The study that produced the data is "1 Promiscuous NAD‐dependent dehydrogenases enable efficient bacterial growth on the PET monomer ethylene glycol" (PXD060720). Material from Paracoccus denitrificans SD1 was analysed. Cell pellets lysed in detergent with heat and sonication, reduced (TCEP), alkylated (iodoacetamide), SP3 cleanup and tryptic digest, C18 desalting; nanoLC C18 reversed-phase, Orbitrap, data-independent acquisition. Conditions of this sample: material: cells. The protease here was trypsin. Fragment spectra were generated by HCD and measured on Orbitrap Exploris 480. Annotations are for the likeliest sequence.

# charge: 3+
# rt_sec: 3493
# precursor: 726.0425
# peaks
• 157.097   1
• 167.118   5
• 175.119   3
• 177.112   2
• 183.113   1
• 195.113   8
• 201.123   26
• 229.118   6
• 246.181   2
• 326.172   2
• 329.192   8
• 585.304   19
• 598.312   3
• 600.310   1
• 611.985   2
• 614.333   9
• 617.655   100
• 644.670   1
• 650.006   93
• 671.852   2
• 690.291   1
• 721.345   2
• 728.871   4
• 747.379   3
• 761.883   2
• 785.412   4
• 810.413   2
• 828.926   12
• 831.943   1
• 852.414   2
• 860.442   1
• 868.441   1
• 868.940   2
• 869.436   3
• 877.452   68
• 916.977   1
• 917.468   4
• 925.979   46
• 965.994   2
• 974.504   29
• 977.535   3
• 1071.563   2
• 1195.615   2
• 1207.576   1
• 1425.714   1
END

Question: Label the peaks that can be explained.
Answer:
167.118,internal-PP-CO
175.119,y1
195.113,internal-PP
201.123,a2
229.118,b2
326.172,b3
329.192,y3
600.310,y6
614.333,y11^2
617.655,y17^3
650.006,y18^3
671.852,y12^2
728.871,y13^2
747.379,y7
785.412,y14^2
828.926,y15^2
868.441,y16-H2O^2
868.940,y16-NH3^2
869.436,y16-NH3^2 iso1
877.452,y16^2
916.977,y17-H2O^2
917.468,y17-NH3^2
925.979,y17^2
965.994,y18-NH3^2
974.504,y9
1071.563,y10

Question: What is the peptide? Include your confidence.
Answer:
- DIPPPSLNDRPQVFAAEGPR	very high